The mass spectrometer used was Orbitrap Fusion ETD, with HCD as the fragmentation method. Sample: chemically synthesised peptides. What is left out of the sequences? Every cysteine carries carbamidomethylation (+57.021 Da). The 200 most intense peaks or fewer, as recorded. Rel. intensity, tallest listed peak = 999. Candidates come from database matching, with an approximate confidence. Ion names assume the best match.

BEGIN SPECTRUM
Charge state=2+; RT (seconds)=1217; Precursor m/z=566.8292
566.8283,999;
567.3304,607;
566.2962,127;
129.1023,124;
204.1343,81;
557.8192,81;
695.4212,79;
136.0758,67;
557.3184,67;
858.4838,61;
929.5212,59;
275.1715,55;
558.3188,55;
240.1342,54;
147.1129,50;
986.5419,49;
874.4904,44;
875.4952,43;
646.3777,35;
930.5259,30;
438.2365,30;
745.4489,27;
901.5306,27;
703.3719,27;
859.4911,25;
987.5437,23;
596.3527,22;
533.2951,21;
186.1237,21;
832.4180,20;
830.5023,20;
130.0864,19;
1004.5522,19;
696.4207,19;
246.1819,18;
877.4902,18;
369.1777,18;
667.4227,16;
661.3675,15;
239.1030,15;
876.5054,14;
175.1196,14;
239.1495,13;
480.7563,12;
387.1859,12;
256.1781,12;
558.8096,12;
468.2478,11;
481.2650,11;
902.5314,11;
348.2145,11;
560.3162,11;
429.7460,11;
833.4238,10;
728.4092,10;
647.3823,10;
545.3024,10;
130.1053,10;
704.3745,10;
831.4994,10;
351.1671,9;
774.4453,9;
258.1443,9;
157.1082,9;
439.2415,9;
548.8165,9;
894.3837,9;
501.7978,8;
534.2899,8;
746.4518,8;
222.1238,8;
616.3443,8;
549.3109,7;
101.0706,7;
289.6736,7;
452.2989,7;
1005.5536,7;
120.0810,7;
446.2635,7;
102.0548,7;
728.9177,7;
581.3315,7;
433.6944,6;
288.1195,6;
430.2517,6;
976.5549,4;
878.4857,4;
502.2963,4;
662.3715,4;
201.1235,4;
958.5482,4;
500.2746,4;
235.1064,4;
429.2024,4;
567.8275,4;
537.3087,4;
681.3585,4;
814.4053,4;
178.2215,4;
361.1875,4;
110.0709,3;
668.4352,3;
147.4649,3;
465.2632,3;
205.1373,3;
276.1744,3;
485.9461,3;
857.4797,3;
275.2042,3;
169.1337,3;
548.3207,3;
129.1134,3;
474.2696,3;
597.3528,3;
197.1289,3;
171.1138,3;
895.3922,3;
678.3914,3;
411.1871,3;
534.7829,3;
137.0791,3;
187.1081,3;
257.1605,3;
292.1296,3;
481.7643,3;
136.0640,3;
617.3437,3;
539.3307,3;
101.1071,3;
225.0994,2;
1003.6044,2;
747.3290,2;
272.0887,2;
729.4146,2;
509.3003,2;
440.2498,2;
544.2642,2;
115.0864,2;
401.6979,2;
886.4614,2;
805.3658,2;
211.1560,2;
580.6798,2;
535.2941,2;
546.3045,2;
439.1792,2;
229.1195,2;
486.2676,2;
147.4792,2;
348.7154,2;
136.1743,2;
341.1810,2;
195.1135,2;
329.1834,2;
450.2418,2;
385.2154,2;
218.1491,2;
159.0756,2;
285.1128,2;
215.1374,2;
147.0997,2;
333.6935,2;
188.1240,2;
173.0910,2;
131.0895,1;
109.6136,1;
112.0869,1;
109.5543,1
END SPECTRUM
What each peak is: 147.1129 = y1; 204.1343 = y2; 275.1715 = y3; 438.2365 = y4; 537.3087 = y5; 681.3585 = y7; 341.1810 = y7^2+; 976.5549 = y10; 256.1781 = b2; 452.2989 = b4; 539.3307 = b5; 596.3527 = b6; 695.4212 = b7; 348.2145 = b7^2+; 858.4838 = b8; 429.7460 = b8^2+; 929.5212 = b9; 465.2632 = b9^2+; 986.5419 = b10; 129.1023 = y1-H2O; 130.0864 = y1-NH3; 186.1237 = y2-H2O; 187.1081 = y2-NH3; 257.1605 = y3-H2O; 258.1443 = y3-NH3; 239.1495 = b2-NH3; 289.6736 = b6-H2O^2+; 678.3914 = b7-NH3; 129.1134 = a1; 667.4227 = a7; 901.5306 = a9; 958.5482 = a10; 557.8192 = p-H2O^2+; 566.8283 = p^2+; 169.1337 = VP-CO internal; 197.1289 = VP internal; 235.1064 = YA internal; 292.1296 = YAG internal; 440.2498 = PVSGV internal; 101.1071 = Imm-K; 112.0869 = Imm-R-NH3; 136.0758 = Imm-Y; 130.1053 = y1-H2O isotope; 131.0895 = y1-NH3 isotope; 137.0791 = Imm-Y isotope; 205.1373 = y2 isotope; 276.1744 = y3 isotope; 348.7154 = b7^2+ isotope; 430.2517 = b8^2+ isotope; 439.2415 = y4 isotope; 558.3188 = p-H2O^2+ isotope; 567.3304 = p^2+ isotope; 567.8275 = p^2+ 2nd isotope; 597.3528 = b6 isotope; 668.4352 = a7 isotope; 696.4207 = b7 isotope; 859.4911 = b8 isotope; 902.5314 = a9 isotope; 930.5259 = b9 isotope; 987.5437 = b10 isotope
Likeliest peptide: RVPVSGVYAGK
Conf.: 99%
Modified residues: none
Molecular formula: C51H85N15O14
Calculated monoisotopic mass: 1131.6400 Da
Share of listed intensity explained: 73%
Cleavage: one end was not made by the enzyme